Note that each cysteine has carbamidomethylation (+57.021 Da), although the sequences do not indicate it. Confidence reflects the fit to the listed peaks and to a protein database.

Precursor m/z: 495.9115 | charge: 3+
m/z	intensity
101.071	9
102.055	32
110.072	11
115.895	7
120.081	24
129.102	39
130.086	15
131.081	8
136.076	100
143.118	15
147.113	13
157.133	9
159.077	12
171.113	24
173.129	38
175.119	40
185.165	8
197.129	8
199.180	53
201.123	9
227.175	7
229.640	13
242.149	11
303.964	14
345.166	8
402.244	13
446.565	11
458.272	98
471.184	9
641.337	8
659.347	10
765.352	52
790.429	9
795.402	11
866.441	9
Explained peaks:
y1 +R 175.12
y4 +PVS 458.27
y4(2+) 229.64
y7 +SSY 795.40
y8 +A 866.44
b2 +AS 159.08
a2 131.08
imm. Y 136.08
Sequences that fit:
1. ASSSSSIASSYPVSR (confidence 0.90)
Chemical formula: C61H100N18O25
Matched intensity: 38%
Cleavages seen: 5 of 14
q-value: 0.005
Taxon: Mus musculus
Observed mass: 1484.713 Da

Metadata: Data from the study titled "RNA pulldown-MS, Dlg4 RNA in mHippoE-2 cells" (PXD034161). Organism of origin: Mus musculus. Sample conditions: strain: mHippoE-2; material: hippocampal cell line lysate; extract: RNA pulldown, streptavidin-agarose, biotin elution. Peptides were generated by digestion with trypsin. Spectra from Q Exactive HF.